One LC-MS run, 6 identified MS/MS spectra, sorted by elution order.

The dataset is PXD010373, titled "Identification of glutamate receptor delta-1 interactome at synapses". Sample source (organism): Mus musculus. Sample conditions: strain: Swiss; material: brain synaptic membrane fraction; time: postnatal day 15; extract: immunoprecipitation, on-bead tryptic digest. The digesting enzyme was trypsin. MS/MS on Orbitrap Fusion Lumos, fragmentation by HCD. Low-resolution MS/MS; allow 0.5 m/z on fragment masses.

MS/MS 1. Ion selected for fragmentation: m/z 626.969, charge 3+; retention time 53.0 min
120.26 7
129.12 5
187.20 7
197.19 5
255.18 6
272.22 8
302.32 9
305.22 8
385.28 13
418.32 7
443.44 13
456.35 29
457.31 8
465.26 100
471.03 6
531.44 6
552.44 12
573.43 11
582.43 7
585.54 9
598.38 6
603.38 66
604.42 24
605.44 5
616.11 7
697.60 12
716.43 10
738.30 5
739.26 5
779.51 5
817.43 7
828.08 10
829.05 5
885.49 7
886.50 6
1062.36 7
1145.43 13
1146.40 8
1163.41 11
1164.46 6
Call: GGSSYNHETETIFALPR, probable
Theoretical neutral mass: 1877.8908 Da; Bonds covered: 6 of 16; Protein: Bridge-like lipid transfer protein family member 1 (Bltp1, A2AAE1); Taxon: Mus musculus; Order not shown by the fragments: G1-E10, P16-R17
Identified fragments:
465.26  y8-H2O++ or y8-NH3++
603.38  y5+
456.35  y4+
604.42  y5+ iso1
1145.43  b11-H2O+
385.28  y3+
1163.41  b11+
573.43  b11-H2O++
716.43  y6+
302.32  y5++
1146.40  b11-H2O+ iso1
457.31  y4+ iso1
272.22  y2+
582.43  b11++
817.43  y7+
1062.36  b10+
1164.46  b11+ iso1
255.18  y2-NH3+

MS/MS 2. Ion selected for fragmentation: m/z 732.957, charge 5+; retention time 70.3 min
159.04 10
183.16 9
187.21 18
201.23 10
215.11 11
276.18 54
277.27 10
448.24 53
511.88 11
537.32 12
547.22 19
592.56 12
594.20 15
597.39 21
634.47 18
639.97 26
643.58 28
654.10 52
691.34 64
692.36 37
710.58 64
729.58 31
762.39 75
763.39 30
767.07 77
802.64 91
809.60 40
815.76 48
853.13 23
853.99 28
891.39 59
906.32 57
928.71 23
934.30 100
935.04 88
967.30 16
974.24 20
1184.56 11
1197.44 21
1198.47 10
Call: SEINRVDAHGNILLAPMDVHNEMNEVAGSVGDTR, confident
Theoretical neutral mass: 3659.7420 Da; Bonds covered: 16 of 33; Protein: Gamma-aminobutyric acid receptor subunit beta-3 (Gabrb3, P63080); Taxon: Mus musculus; Order not shown by the fragments: S1-H9, G10-N11, P16-D18, V19-E22, G31-D32, T33-R34
Identified fragments:
934.30  b25+++
802.64  b15++
767.07  b14++
762.39  y8+
691.34  y7+
710.58  b13++ or y20+++
891.39  b24+++
276.18  y2+
448.24  y4+
654.10  b12++
809.60  b22+++
692.36  y7+ iso1
729.58  precursor-H2O^5
763.39  y8+ iso1
853.13  b23+++
597.39  b11++
974.24  b18++
547.22  y5+
634.47  y6+
967.30  b26+++
511.88  b9++

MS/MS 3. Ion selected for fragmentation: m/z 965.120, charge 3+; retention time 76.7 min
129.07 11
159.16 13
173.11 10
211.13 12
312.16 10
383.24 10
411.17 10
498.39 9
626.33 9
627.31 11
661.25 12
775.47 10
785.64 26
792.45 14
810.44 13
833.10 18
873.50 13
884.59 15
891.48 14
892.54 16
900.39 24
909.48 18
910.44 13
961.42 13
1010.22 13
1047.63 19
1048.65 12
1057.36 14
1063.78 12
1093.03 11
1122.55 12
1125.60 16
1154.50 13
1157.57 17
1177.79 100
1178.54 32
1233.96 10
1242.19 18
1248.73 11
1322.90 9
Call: (pyro)-QLSVEPYSQEEAERAAGMGSYVQPQR, probable
Theoretical neutral mass: 2892.3348 Da; Bonds covered: 7 of 25; Order not shown by the fragments: Q1-S3, P6-Y7, S8-A12, E13-A16, G17-Y21, V22-R26
Identified fragments:
1177.79  y21++
785.64  y21+++
1047.63  y19++
1242.19  y22++
1122.55  y10+
627.31  y5+
411.17  b4+
383.24  y3-NH3+ or a4+
775.47  y14++
312.16  b3+

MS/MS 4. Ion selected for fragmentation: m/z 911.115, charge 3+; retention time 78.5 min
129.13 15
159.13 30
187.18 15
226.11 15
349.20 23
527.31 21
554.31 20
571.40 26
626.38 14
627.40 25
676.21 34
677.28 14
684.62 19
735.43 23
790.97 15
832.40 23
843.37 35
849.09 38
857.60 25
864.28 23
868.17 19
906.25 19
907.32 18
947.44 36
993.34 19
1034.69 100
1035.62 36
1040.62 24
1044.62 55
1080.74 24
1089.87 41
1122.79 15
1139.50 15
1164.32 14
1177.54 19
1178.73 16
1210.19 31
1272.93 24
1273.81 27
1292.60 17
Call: SVPGALDKDLNSLEDTEDGVDLVSSR, probable
Theoretical neutral mass: 2730.3196 Da; Bonds covered: 8 of 25; Protein: Synaptotagmin-like protein 5 (Sytl5, Q80T23); Taxon: Mus musculus; Order not shown by the fragments: S1-V2, P3-L10, N11-E14, T16-E17, G19-V20, D21-V23, S24-R26
Identified fragments:
849.09  y24+++
947.44  y9+
676.21  y6+
159.13  a2+
1272.93  y24++
832.40  y8+
349.20  y3+
868.17  y16++
1177.54  y11+
1292.60  y12+
1178.73  y11+ iso1
187.18  b2+
677.28  y6+ iso1

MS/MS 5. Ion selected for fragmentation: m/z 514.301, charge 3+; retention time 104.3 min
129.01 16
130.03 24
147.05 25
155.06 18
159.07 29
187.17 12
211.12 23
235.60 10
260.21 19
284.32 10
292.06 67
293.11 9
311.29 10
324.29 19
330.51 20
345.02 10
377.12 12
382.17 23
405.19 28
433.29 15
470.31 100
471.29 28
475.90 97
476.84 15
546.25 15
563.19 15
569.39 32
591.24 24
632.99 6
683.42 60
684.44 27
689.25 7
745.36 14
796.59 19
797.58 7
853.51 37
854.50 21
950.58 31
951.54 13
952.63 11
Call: SGFLWPGLNVPLIK, confident
Theoretical neutral mass: 1539.8813 Da; Bonds covered: 11 of 13; Protein: Small ribosomal subunit protein uS5m (Mrps5, Q99N87); Taxon: Mus musculus; Order not shown by the fragments: S1-F3
Identified fragments:
470.31  y4+
475.90  y9++
292.06  b3+
683.42  y6+
853.51  y8+
569.39  y5+
950.58  y9+
159.07  W immonium
405.19  b4+
471.29  y4+ iso1
684.44  y6+ iso1
147.05  y1+
591.24  b5+
130.03  y1-NH3+
854.50  y8+ iso1
260.21  y2+
796.59  y7+
129.01  y1-H2O+
745.36  b7+
951.54  y9+ iso1
187.17  y3++
235.60  y4++
797.58  y7+ iso1

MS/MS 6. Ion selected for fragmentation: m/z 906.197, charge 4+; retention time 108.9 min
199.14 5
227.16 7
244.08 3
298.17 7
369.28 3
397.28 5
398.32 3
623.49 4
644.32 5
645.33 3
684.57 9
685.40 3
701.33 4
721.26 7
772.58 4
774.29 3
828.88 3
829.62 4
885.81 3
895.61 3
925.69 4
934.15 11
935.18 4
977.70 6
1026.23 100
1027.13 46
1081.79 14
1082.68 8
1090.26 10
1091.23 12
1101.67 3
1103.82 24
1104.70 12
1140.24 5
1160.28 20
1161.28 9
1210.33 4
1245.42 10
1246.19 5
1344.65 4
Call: ATNPFLNETLQDVQPSPINPFSAFFEEQERR, probable
Theoretical neutral mass: 3620.7536 Da; Bonds covered: 8 of 30; Protein: Stonin-2 (Ston2, Q8BZ60); Taxon: Mus musculus; Order not shown by the fragments: A1-L6, N7-L10, Q11-D12, P17-I18, N19-R31
Identified fragments:
1026.23  y17++
934.15  y15++
1090.26  y18++
684.57  y17+++
977.70  y16++
644.32  b6+
1344.65  b12+
828.88  y13++
1101.67  b10+
645.33  b6+ iso1